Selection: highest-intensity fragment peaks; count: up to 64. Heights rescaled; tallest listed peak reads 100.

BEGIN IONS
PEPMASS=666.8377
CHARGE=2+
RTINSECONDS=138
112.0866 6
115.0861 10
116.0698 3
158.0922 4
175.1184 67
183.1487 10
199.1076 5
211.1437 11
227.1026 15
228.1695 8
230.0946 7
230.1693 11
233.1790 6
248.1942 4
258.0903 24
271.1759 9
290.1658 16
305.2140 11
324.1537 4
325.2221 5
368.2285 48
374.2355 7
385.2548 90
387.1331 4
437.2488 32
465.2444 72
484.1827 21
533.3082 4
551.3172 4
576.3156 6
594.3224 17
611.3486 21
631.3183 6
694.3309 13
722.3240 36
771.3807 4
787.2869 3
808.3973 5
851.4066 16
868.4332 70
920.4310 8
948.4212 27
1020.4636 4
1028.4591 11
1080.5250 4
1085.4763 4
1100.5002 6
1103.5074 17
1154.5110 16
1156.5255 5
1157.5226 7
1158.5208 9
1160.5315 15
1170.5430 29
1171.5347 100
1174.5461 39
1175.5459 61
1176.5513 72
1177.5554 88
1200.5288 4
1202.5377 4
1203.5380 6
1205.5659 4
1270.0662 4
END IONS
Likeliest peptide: (tmtpro)-C(cam)PC(cam)PEPLR
Reliability: 99%
Could also be: n/a
Modified residues: a TMTpro tag on the N-terminus, carbamidomethylation on C1 and carbamidomethylation on C3; Precursor error: -3.2 ppm; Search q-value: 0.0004; Protein's organism: Homo sapiens; Measured neutral mass: 1331.661 Da; Order taken from the database: P4-E5, P6-L7
Peak identities:
112.0866,immonium R-NH3
158.0922,y1-NH3+
175.1184,y1+
183.1487,int(PL-CO)
199.1076,int(PE-CO)
211.1437,int(PL)
227.1026,int(PE)
230.0946,int(PC(cam)-CO)
258.0903,int(PC(cam))
271.1759,y2-NH3+
305.2140,intact tag
324.1537,int(PEP)
368.2285,y3-NH3+
385.2548,y3+
387.1331,int(C(cam)PE)
437.2488,a1+
465.2444,b1+
484.1827,int(PC(cam)PE)
594.3224,y5-NH3+
611.3486,y5+
694.3309,a3+
722.3240,b3+
771.3807,y6+
851.4066,y7-NH3+
868.4332,y7+
920.4310,a5+
948.4212,b5+

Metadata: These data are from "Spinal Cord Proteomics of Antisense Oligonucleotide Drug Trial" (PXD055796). The biological material was derived from Homo sapiens. Sample details: run type: fraction series; material: spinal cord tissue; extract: high-pH reversed-phase peptide fraction; fraction: 57. Digestion protease: trypsin. Fragmentation was carried out by HCD, with Orbitrap Astral as the instrument.